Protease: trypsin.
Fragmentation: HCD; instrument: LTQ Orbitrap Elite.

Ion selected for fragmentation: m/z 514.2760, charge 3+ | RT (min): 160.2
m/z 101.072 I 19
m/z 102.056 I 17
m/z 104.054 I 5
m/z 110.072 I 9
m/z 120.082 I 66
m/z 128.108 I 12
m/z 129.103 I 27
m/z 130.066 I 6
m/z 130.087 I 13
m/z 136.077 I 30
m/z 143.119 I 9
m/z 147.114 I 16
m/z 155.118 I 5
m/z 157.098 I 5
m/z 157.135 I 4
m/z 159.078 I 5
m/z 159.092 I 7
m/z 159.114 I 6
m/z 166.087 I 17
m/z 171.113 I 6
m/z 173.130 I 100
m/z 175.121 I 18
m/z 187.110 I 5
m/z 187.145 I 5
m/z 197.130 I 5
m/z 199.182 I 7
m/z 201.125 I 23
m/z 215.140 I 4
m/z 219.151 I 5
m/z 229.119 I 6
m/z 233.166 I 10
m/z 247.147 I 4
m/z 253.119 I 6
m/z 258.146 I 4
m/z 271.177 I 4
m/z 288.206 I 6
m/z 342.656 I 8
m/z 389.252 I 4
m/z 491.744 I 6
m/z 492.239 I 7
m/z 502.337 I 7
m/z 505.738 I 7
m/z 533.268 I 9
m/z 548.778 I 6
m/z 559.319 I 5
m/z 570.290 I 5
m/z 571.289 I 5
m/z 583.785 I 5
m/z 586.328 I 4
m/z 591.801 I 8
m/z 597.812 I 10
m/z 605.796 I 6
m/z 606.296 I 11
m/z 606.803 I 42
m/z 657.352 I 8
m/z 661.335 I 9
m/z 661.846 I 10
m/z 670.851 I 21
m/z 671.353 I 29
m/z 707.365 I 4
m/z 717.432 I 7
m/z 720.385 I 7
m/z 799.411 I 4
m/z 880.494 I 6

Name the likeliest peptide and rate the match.
SIMSEIYSQLLTR [0.98]

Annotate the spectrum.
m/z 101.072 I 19 Q immonium
m/z 102.056 I 17 E immonium
m/z 104.054 I 5 M immonium
m/z 110.072 I 9 unassigned
m/z 120.082 I 66 unassigned
m/z 128.108 I 12 unassigned
m/z 129.103 I 27 unassigned
m/z 130.066 I 6 unassigned
m/z 130.087 I 13 unassigned
m/z 136.077 I 30 Y immonium
m/z 143.119 I 9 unassigned
m/z 147.114 I 16 unassigned
m/z 155.118 I 5 unassigned
m/z 157.098 I 5 unassigned
m/z 157.135 I 4 unassigned
m/z 159.078 I 5 unassigned
m/z 159.092 I 7 unassigned
m/z 159.114 I 6 unassigned
m/z 166.087 I 17 unassigned
m/z 171.113 I 6 unassigned
m/z 173.130 I 100 a2
m/z 175.121 I 18 y1
m/z 187.110 I 5 unassigned
m/z 187.145 I 5 unassigned
m/z 197.130 I 5 unassigned
m/z 199.182 I 7 unassigned
m/z 201.125 I 23 b2
m/z 215.140 I 4 unassigned
m/z 219.151 I 5 unassigned
m/z 229.119 I 6 unassigned
m/z 233.166 I 10 unassigned
m/z 247.147 I 4 unassigned
m/z 253.119 I 6 unassigned
m/z 258.146 I 4 unassigned
m/z 271.177 I 4 unassigned
m/z 288.206 I 6 unassigned
m/z 342.656 I 8 unassigned
m/z 389.252 I 4 y3
m/z 491.744 I 6 unassigned
m/z 492.239 I 7 unassigned
m/z 502.337 I 7 y4
m/z 505.738 I 7 unassigned
m/z 533.268 I 9 unassigned
m/z 548.778 I 6 unassigned
m/z 559.319 I 5 unassigned
m/z 570.290 I 5 unassigned
m/z 571.289 I 5 unassigned
m/z 583.785 I 5 unassigned
m/z 586.328 I 4 unassigned
m/z 591.801 I 8 unassigned
m/z 597.812 I 10 unassigned
m/z 605.796 I 6 unassigned
m/z 606.296 I 11 unassigned
m/z 606.803 I 42 unassigned
m/z 657.352 I 8 unassigned
m/z 661.335 I 9 b6
m/z 661.846 I 10 y11-H2O++
m/z 670.851 I 21 y11++
m/z 671.353 I 29 y11++ 13C
m/z 707.365 I 4 unassigned
m/z 717.432 I 7 y6
m/z 720.385 I 7 unassigned
m/z 799.411 I 4 unassigned
m/z 880.494 I 6 y7

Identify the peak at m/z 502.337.
For m/z 502.337, the assignment is y4: the last 4 residues (LLTR), charge 1+.

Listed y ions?
y1, y3, y4, y6, y7 and y11.